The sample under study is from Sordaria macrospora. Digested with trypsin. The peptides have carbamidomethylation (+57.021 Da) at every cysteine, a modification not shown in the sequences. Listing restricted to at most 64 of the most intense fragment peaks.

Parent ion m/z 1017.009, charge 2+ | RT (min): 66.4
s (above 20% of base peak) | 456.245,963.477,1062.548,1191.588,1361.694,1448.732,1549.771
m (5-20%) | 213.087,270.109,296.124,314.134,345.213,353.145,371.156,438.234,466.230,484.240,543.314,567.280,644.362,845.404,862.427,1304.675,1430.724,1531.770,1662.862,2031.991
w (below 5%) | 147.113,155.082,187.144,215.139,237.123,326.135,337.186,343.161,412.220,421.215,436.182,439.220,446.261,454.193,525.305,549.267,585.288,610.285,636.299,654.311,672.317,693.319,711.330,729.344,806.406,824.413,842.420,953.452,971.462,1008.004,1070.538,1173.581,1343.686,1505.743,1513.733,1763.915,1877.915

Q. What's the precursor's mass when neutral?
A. (m/z − 1.00728) × 2 = 2032.003 Da.

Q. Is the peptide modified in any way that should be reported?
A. Yes, it is modified: dioxidation on W13.

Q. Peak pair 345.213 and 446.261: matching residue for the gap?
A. The spacing comes out at 101.048. That corresponds to threonine (T), residue mass 101.048.

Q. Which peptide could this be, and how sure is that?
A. {"GPDTITSGLEVTW[Dioxidation]TPTPTK": "90%"}

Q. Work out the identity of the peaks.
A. 147.11 (y1), 155.08 (b2), 187.14 (internal-TI-28), 213.09 (internal-PD), 215.14 (internal-TI), 270.11 (b3), 296.12 (internal-PDT-18), 314.13 (internal-PDT), 343.16 (a4), 345.21 (y3), 353.15 (b4-18), 371.16 (b4), 446.26 (y4), 456.25 (a5), 466.23 (b5-18), 484.24 (b5), 525.31 (y5-18), 543.31 (y5), 567.28 (b6-18), 585.29 (b6), 644.36 (y6), 654.31 (b7-18), 672.32 (b7), 711.33 (b8-18), 729.34 (b8), 824.41 (b9-18), 842.42 (b9), 845.40 (y7-17), 862.43 (y7), 953.45 (b10-18), 963.48 (y8), 971.46 (b10), 1008.00 (p-18^2), 1062.55 (y9), 1070.54 (b11), 1173.58 (y10-18), 1191.59 (y10), 1304.68 (y11), 1343.69 (y12-18), 1361.69 (y12), 1430.72 (y13-18), 1448.73 (y13), 1531.77 (y14-18), 1549.77 (y14), 1662.86 (y15), 1763.92 (y16)

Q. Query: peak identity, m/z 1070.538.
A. m/z 1070.538 is identified as b11, representing the first 11 residues (GPDTITSGLEV), charge 1+.

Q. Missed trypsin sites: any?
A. No site was missed.

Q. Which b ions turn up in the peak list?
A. b2, b3, b4, b5, b6, b7, b8, b9, b10 and b11.

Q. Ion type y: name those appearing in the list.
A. y1, y3, y4, y5, y6, y7, y8, y9, y10, y11, y12, y13, y14, y15 and y16.